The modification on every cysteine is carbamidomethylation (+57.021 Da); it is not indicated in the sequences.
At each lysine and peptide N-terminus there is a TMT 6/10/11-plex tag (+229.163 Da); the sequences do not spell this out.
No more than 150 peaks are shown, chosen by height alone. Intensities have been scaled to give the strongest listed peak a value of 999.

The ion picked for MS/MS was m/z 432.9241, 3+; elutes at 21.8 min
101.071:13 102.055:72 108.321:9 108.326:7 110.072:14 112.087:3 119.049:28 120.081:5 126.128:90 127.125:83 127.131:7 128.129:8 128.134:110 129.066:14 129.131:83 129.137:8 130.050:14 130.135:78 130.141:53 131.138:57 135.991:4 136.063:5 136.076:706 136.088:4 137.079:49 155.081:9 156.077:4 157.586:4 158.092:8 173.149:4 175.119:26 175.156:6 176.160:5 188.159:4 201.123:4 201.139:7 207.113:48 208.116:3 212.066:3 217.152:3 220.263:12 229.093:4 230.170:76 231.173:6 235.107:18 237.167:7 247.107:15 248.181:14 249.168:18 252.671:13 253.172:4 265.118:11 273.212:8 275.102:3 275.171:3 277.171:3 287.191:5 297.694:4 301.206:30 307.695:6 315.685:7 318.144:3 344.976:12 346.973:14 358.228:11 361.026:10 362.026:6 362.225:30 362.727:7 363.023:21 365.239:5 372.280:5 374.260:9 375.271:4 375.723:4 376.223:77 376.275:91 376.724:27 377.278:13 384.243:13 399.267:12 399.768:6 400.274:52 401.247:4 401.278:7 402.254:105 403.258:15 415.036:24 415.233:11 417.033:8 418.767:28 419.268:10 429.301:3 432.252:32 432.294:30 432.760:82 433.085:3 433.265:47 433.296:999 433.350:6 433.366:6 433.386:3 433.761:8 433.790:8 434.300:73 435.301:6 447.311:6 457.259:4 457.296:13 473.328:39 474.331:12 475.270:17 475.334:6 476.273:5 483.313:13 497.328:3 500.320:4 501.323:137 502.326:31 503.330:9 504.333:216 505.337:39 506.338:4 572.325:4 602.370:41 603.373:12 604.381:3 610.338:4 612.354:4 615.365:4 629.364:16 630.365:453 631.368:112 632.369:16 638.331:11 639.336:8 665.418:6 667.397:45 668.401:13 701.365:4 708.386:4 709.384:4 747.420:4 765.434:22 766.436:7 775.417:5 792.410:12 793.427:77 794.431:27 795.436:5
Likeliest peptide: ATVEYAGK [99%]
Modifications: only the fixed ones; Monoisotopic mass: 1295.7491 Da; Share of listed intensity explained: 60%; Bond coverage: 7 of 7; Protein: Sulfite reductase (tusE, A0A6P1ZFL0); Position in protein: 2-9; Residues whose order the peaks leave open: none
Matched peaks:
m/z 136.076: imm(Y)
m/z 630.365: b4
m/z 504.333: y3
m/z 501.323: b3
m/z 631.368: b4+i
m/z 128.134: tag reporter
m/z 402.254: b2
m/z 376.275: y1
m/z 126.128: tag reporter
m/z 127.125: tag reporter
m/z 129.131: tag reporter
m/z 130.135: tag reporter
m/z 793.427: b5
m/z 230.170: intact tag
m/z 102.055: imm(E)
m/z 131.138: tag reporter
m/z 130.141: tag reporter
m/z 137.079: imm(Y)+i
m/z 207.113: int. YA-CO
m/z 667.397: y4
m/z 602.370: a4
m/z 473.328: a3
m/z 505.337: y3+i
m/z 502.326: b3+i
m/z 301.206: b1
m/z 794.431: b5+i
m/z 765.434: a5
m/z 235.107: int. YA
m/z 632.369: b4+2i
m/z 403.258: b2+i
m/z 129.066: int. AG
m/z 377.278: y1+i
m/z 668.401: y4+i
m/z 252.671: y3^2
m/z 101.071: int. AG-CO
m/z 384.243: b2-H2O
m/z 483.313: b3-H2O
m/z 603.373: a4+i
m/z 474.331: a3+i
m/z 503.330: b3+2i
m/z 374.260: a2
m/z 128.129: tag reporter
m/z 129.137: tag reporter
m/z 273.212: a1
m/z 766.436: a5+i
m/z 127.131: tag reporter
m/z 475.334: a3+2i
m/z 231.173: intact tag+i
m/z 775.417: b5-H2O
m/z 795.436: b5+2i
m/z 506.338: y3+2i
m/z 612.354: b4-H2O
m/z 253.172: y3^2+i
m/z 201.123: int. TV
m/z 208.116: int. YA-CO+i
m/z 604.381: a4+2i
m/z 217.152: y2^2

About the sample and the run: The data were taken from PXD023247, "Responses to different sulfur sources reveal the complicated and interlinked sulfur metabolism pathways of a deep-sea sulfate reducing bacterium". Taxonomy: Oceanidesulfovibrio marinus. Recorded for this sample: run type: fraction series; strain: CS1; material: cells. Cleavage enzyme: trypsin. Fragmentation was carried out by HCD, with Q Exactive Plus as the instrument.